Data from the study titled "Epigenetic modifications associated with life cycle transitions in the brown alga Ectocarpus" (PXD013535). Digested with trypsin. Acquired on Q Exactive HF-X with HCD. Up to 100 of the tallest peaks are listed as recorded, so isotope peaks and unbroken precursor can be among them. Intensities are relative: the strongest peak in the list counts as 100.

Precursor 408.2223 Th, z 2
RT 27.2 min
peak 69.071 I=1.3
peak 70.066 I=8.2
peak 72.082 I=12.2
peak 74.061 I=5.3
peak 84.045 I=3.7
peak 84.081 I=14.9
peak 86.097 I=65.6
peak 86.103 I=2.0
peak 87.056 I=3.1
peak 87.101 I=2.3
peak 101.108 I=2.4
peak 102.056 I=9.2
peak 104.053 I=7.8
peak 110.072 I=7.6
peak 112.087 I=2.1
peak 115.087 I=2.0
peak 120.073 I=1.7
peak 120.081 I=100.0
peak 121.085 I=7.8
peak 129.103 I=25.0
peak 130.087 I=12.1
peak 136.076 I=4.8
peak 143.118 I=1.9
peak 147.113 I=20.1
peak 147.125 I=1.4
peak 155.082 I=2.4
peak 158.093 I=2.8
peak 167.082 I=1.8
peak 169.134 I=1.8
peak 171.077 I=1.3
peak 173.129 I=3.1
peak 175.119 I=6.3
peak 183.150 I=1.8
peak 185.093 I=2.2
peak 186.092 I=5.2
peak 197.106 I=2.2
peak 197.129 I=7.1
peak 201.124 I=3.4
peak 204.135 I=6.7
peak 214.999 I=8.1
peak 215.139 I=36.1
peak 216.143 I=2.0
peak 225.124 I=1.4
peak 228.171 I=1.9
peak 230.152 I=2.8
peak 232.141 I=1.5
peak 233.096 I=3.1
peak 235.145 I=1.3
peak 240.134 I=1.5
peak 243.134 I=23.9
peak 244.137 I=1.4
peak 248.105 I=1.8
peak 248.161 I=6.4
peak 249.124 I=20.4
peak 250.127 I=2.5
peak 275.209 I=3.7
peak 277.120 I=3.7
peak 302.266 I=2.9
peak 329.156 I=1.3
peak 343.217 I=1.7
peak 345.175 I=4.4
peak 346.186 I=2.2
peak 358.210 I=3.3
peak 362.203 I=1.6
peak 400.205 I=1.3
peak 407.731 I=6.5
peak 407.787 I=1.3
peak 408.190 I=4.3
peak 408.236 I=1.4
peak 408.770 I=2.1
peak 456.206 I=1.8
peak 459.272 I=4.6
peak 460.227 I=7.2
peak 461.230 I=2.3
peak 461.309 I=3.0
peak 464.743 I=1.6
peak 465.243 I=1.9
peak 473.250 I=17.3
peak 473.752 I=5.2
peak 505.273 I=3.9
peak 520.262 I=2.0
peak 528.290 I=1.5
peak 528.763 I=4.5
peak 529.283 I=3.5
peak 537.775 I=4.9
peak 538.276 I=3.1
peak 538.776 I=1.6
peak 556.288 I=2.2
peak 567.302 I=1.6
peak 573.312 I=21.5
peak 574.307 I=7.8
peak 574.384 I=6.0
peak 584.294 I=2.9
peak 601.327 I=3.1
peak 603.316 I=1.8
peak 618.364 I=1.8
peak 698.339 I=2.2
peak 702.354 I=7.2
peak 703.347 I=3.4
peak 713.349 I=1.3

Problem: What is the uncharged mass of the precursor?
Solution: Result 814.430 Da; calc: (m/z − 1.00728) × 2.

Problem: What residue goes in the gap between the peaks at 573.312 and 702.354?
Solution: The interval measures 129.042 and matches glutamate (E), residue mass 129.043.

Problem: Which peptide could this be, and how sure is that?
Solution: IELNNGR 99%

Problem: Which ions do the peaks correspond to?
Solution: 86.097 [imm(L/I)], 215.139 [a2], 243.134 [b2], 573.312 [y5], 102.056 [imm(E)], 460.227 [y4], 702.354 [y6], 175.119 [y1], 84.045 [imm(E-H2O)], 87.056 [imm(N)], 158.093 [y1-NH3], 87.101 [imm(L/I) isotope], 461.230 [y4 isotope], 346.186 [y3], 556.288 [y5-NH3], 112.087 [imm(R-NH3)], 216.143 [a2 isotope], 232.141 [y2], 244.137 [b2 isotope], 225.124 [b2-H2O], 329.156 [y3-NH3]